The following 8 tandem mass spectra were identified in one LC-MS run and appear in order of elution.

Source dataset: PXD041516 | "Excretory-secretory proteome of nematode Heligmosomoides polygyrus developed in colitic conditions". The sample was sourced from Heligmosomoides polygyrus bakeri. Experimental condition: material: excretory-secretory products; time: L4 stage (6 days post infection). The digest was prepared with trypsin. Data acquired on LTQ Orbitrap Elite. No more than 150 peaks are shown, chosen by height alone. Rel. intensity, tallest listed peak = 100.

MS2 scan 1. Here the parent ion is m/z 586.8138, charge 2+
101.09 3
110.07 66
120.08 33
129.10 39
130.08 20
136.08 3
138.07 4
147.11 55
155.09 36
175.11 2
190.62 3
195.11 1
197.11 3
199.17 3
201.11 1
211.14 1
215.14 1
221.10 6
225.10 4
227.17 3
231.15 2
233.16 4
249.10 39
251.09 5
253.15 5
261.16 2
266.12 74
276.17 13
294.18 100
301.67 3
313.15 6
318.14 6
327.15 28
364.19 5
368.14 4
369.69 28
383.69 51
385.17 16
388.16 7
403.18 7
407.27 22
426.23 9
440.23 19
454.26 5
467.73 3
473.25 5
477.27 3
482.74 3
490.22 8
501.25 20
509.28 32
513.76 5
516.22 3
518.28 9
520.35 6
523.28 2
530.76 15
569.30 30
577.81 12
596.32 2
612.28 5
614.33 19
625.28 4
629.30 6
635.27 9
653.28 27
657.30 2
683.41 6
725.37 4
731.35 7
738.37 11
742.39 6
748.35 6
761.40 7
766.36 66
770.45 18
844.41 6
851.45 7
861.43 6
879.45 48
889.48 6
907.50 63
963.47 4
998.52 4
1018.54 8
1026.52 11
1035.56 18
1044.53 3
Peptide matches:
#1 HQHSYIIFK | 0.99
Bond coverage: 8 of 8
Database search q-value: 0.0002
From protein: ADF-H domain-containing protein (HPBE_LOCUS12570, A0A3P8A8R3)
Residues the ladder does not order: none
Matched peaks: 110.07 (immonium H) | 120.08 (immonium F) | 130.08 (y1-NH3) | 136.08 (immonium Y) | 147.11 (y1) | 225.10 (internal HS) | 227.17 (internal II) | 233.16 (internal IF-CO) | 249.10 (b2-NH3) | 261.16 (internal IF) | 266.12 (b2) | 276.17 (y2-H2O) | 294.18 (y2) | 318.14 (b5-H2O^2) | 327.15 (b5^2) | 364.19 (internal SYI) | 383.69 (b6^2) | 385.17 (b3-H2O) | 388.16 (internal HSY) | 403.18 (b3) | 407.27 (y3) | 440.23 (b7^2) | 454.26 (y7^2) | 477.27 (internal SYII) | 490.22 (b4) | 501.25 (internal HSYI) | 509.28 (y8-H2O^2) | 513.76 (b8^2) | 516.22 (internal QHSY) | 518.28 (y8^2) | 520.35 (y4) | 577.81 (precursor-H2O^2) | 625.28 (a5) | 635.27 (b5-H2O) | 653.28 (b5) | 683.41 (y5) | 738.37 (a6) | 748.35 (b6-H2O) | 766.36 (b6) | 770.45 (y6) | 851.45 (a7) | 861.43 (b7-H2O) | 879.45 (b7) | 907.50 (y7) | 998.52 (a8) | 1018.54 (y8-NH3) | 1026.52 (b8) | 1035.56 (y8)

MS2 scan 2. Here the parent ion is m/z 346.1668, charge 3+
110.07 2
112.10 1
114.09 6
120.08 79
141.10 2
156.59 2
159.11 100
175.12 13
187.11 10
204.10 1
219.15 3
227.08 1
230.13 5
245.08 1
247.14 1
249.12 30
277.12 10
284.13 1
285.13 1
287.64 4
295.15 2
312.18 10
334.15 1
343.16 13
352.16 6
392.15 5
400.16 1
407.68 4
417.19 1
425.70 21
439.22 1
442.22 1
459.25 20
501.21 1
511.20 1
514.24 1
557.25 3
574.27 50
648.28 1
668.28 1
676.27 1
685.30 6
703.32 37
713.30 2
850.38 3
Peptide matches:
#1 SVFEDFHR | 0.99
Bond coverage: 6 of 7
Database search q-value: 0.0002
From protein: Inhibitor_I29 domain-containing protein (HPBE_LOCUS856, A0A183F3W3)
Residues the ladder does not order: S1-V2
Matched peaks: 110.07 (immonium H) | 120.08 (immonium F) | 156.59 (y2^2) | 159.11 (a2) | 175.12 (y1) | 187.11 (b2) | 230.13 (y3^2) | 245.08 (internal ED) | 249.12 (internal FE-CO) | 277.12 (internal FE) | 284.13 (y6^3) | 285.13 (internal FH) | 287.64 (y4^2) | 295.15 (y2-NH3) | 312.18 (y2) | 343.16 (y5-H2O^2) | 352.16 (y5^2) | 392.15 (internal FED) | 400.16 (internal DFH) | 417.19 (y6-NH3^2) | 425.70 (y6^2) | 442.22 (y3-NH3) | 459.25 (y3) | 557.25 (y4-NH3) | 574.27 (y4) | 685.30 (y5-H2O) | 703.32 (y5) | 850.38 (y6)

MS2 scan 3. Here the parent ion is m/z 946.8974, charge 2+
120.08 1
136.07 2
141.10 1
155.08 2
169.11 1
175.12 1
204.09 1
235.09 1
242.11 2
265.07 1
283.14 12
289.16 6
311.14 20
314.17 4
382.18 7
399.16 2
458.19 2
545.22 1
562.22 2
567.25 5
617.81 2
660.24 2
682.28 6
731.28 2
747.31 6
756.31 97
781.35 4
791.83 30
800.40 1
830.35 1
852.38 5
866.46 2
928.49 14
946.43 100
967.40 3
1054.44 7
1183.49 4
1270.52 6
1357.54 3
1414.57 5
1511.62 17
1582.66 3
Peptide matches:
#1 YFAPGSSESDAVDYDGGR | 0.99
Bond coverage: 14 of 17
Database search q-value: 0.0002
From protein: Protein disulfide-isomerase A6 homolog (HPBE_LOCUS20511, A0A183GE00)
Residues the ladder does not order: Y1-F2, Y14-D15
Matched peaks: 120.08 (immonium F) | 136.07 (immonium Y) | 155.08 (internal PG) | 175.12 (y1) | 242.11 (internal PGS) | 283.14 (a2) | 289.16 (y3) | 311.14 (b2) | 382.18 (b3) | 458.19 (internal PGSSE) | 545.22 (internal PGSSES) | 567.25 (y5) | 682.28 (y6) | 747.31 (y15-H2O^2) | 756.31 (y15^2) | 781.35 (y7) | 791.83 (y16^2) | 852.38 (y8) | 967.40 (y9) | 1054.44 (y10) | 1183.49 (y11) | 1270.52 (y12) | 1357.54 (y13) | 1414.57 (y14) | 1511.62 (y15) | 1582.66 (y16)

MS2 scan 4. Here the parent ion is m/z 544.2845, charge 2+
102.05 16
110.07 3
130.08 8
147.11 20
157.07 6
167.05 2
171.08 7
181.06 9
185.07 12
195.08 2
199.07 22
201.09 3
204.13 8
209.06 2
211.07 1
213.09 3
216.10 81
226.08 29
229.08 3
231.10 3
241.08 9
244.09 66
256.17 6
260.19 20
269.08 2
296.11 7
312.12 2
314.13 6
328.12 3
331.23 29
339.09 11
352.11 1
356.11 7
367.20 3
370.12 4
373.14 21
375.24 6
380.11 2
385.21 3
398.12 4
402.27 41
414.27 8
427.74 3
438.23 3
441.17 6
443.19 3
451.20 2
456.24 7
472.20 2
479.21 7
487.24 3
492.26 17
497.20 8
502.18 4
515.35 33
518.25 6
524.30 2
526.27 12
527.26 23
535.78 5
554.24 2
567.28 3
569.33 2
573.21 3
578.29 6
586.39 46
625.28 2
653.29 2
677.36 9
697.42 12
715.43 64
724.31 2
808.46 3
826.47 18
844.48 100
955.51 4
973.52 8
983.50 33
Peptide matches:
#1 NEEEALAALK | 0.99
Bond coverage: 9 of 9
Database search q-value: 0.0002
From protein: Fatty-acid and retinol-binding protein 1 (HPBE_LOCUS23575, A0A183GLK6)
Residues the ladder does not order: none
Matched peaks: 102.05 (immonium E) | 147.11 (y1) | 201.09 (internal EA) | 216.10 (a2) | 226.08 (b2-H2O) | 244.09 (b2) | 256.17 (internal ALA) | 260.19 (y2) | 331.23 (y3) | 356.11 (b3-NH3) | 373.14 (b3) | 385.21 (internal EALA) | 402.27 (y4) | 502.18 (b4) | 515.35 (y5) | 535.78 (precursor-NH3^2) | 573.21 (b5) | 586.39 (y6) | 697.42 (y7-H2O) | 715.43 (y7) | 826.47 (y8-H2O) | 844.48 (y8) | 955.51 (y9-H2O) | 973.52 (y9)

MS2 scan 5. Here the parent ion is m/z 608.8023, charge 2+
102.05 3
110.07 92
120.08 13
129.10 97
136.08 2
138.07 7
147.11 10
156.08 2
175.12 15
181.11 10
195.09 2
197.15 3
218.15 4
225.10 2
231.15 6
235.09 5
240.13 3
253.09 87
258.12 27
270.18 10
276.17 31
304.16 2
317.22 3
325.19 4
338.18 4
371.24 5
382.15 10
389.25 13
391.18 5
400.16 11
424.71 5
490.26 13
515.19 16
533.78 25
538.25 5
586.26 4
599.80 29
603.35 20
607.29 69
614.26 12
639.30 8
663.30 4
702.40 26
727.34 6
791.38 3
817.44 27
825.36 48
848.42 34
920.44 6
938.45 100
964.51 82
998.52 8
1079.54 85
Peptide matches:
#1 HDFDVISVER | 0.99
Bond coverage: 8 of 9
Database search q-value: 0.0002
From protein: KASH domain-containing protein (HPBE_LOCUS4197, A0A3P8AH06)
Residues the ladder does not order: S7-V8
Matched peaks: 110.07 (immonium H) | 120.08 (immonium F) | 175.12 (y1) | 225.10 (a2) | 235.09 (b2-H2O) | 253.09 (b2) | 304.16 (y2) | 382.15 (b3-H2O) | 400.16 (b3) | 490.26 (y4) | 515.19 (b4) | 586.26 (a5) | 599.80 (precursor-H2O^2) | 603.35 (y5) | 614.26 (b5) | 727.34 (b6) | 817.44 (y7) | 964.51 (y8) | 1079.54 (y9)

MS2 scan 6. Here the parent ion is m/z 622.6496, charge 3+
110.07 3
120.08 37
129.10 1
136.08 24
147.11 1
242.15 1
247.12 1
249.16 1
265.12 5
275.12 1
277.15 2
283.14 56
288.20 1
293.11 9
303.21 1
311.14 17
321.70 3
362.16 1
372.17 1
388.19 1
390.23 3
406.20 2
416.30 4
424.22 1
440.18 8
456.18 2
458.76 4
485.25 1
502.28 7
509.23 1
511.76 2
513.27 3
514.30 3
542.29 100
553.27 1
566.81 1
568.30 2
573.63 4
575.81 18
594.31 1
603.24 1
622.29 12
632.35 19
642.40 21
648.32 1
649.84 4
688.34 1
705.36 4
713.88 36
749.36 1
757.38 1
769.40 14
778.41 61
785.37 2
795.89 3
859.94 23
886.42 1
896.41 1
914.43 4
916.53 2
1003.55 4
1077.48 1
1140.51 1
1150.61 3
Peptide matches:
#1 FYEYLFSHHPELRK | 0.99
Bond coverage: 12 of 13
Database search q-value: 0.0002
Residues the ladder does not order: P10-E11
Matched peaks: 110.07 (immonium H) | 120.08 (immonium F) | 129.10 (y1-H2O) | 136.08 (immonium Y) | 147.11 (y1) | 265.12 (internal YE-CO) | 283.14 (a2) | 293.11 (internal YE) | 303.21 (y2) | 311.14 (b2) | 321.70 (y5^2) | 362.16 (internal SHH) | 372.17 (internal FSH) | 388.19 (internal EYL-H2O) | 390.23 (y6^2) | 406.20 (internal EYL) | 416.30 (y3) | 424.22 (internal YLF) | 440.18 (b3) | 456.18 (internal YEY) | 458.76 (y7^2) | 485.25 (internal LFSH) | 502.28 (y8^2) | 509.23 (internal FSHH) | 553.27 (internal EYLF) | 566.81 (y9-H2O^2) | 573.63 (y13^3) | 575.81 (y9^2) | 603.24 (b4) | 632.35 (y10^2) | 642.40 (y5) | 713.88 (y11^2) | 769.40 (y12-H2O^2) | 778.41 (y12^2) | 859.94 (y13^2) | 1003.55 (y8) | 1150.61 (y9)

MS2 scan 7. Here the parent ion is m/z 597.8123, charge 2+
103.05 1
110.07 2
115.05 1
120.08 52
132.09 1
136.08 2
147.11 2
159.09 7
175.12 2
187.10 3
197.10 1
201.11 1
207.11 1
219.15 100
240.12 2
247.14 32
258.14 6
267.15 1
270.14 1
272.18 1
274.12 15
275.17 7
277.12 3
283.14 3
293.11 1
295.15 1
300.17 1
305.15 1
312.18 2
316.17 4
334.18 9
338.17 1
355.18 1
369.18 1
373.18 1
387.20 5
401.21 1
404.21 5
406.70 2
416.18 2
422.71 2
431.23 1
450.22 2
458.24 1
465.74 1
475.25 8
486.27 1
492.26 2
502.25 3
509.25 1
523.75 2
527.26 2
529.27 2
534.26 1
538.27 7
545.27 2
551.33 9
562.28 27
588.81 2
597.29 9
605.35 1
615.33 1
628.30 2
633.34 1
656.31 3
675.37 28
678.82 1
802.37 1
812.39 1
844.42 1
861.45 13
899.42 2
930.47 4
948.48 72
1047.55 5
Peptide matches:
#1 FVSWLSAEQK | 0.99
Bond coverage: 8 of 9
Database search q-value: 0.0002
From protein: F-BAR domain-containing protein (HPBE_LOCUS9834, A0A3P7ZEG5)
Residues the ladder does not order: Q9-K10
Matched peaks: 120.08 (immonium F) | 159.09 (immonium W) | 219.15 (a2) | 247.14 (b2) | 275.17 (y2) | 316.17 (b3-H2O) | 334.18 (b3) | 355.18 (internal VSW-H2O) | 373.18 (internal VSW) | 387.20 (internal SWL) | 401.21 (internal LSAE) | 404.21 (y3) | 416.18 (internal SAEQ) | 422.71 (y7-NH3^2) | 431.23 (y7^2) | 458.24 (internal WLSA) | 465.74 (y8-H2O^2) | 475.25 (y4) | 486.27 (internal VSWL) | 502.25 (b4-H2O) | 562.28 (y5) | 588.81 (precursor-H2O^2) | 605.35 (a5) | 615.33 (b5-H2O) | 633.34 (b5) | 675.37 (y6) | 844.42 (y7-NH3) | 861.45 (y7) | 930.47 (y8-H2O) | 948.48 (y8) | 1047.55 (y9)

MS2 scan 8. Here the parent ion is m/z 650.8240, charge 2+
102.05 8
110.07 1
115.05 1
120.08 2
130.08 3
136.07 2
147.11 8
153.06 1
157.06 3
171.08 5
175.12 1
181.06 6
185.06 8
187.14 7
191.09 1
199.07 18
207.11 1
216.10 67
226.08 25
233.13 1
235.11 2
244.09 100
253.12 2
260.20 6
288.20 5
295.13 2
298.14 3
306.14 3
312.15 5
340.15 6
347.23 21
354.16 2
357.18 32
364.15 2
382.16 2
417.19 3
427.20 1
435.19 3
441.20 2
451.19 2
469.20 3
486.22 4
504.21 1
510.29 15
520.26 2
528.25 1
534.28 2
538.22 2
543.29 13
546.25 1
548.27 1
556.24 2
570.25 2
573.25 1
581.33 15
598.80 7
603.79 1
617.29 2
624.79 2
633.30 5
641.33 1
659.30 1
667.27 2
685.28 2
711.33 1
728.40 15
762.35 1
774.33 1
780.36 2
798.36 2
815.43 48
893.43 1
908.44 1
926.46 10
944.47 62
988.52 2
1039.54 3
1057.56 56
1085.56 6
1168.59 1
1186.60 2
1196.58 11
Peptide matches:
#1 NELESFAYSLK | 0.99
Bond coverage: 10 of 10
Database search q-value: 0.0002
From protein: Heat shock protein 70 (HPBE_LOCUS7142, A0A183FJF4)
Residues the ladder does not order: none
Matched peaks: 102.05 (immonium E) | 120.08 (immonium F) | 136.07 (immonium Y) | 147.11 (y1) | 207.11 (internal SF-CO) | 216.10 (a2) | 226.08 (b2-H2O) | 235.11 (internal SF) | 244.09 (b2) | 260.20 (y2) | 306.14 (internal SFA) | 340.15 (b3-NH3) | 347.23 (y3) | 357.18 (b3) | 435.19 (internal ESFA) | 486.22 (b4) | 510.29 (y4) | 573.25 (b5) | 581.33 (y5) | 728.40 (y6) | 774.33 (b7-NH3) | 815.43 (y7) | 926.46 (y8-H2O) | 944.47 (y8) | 1039.54 (y9-H2O) | 1057.56 (y9) | 1168.59 (y10-H2O) | 1186.60 (y10)